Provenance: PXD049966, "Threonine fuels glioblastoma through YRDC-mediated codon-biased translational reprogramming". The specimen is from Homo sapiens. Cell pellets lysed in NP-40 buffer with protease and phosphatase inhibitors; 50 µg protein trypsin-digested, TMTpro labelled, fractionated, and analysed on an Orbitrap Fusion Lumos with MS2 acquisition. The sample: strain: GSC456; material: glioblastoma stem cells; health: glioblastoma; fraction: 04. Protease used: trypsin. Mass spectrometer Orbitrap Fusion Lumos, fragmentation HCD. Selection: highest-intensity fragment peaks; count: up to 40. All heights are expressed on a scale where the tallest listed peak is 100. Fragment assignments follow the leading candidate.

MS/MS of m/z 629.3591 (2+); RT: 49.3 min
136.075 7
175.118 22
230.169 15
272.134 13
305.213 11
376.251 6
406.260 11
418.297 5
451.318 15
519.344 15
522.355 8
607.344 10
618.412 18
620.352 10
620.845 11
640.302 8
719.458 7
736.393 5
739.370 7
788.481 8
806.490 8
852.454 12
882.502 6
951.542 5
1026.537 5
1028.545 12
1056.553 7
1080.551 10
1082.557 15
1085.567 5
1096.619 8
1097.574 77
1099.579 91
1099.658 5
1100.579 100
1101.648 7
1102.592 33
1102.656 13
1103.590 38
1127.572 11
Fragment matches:
175.12  y1
618.41  b3
519.34  b2
272.13  y2-NH3
852.45  y7
406.26  b1
305.21  intact tag
620.85  p-NH3^2
620.35  p-H2O^2
640.30  y5
806.49  b5
788.48  b5-H2O
136.08  imm Y
719.46  b4
739.37  y6
951.54  b6-H2O
Top hit: [TMTpro]-TIVTSYNR
Posterior probability: 99%
Mods: a TMTpro tag on the N-terminus
Chemical formula: C49[13C]7H93N13[15N]2O17
Error: -1.0 ppm
Matched intensity: 25%
Bonds covered: 6 of 7
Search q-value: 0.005
Protein: Aconitate hydratase, mitochondrial (ACO2, Q99798)
Protein's organism: Homo sapiens
Specificity: one end was not made by the enzyme
Order not fixed by the main ion series: Y6-N7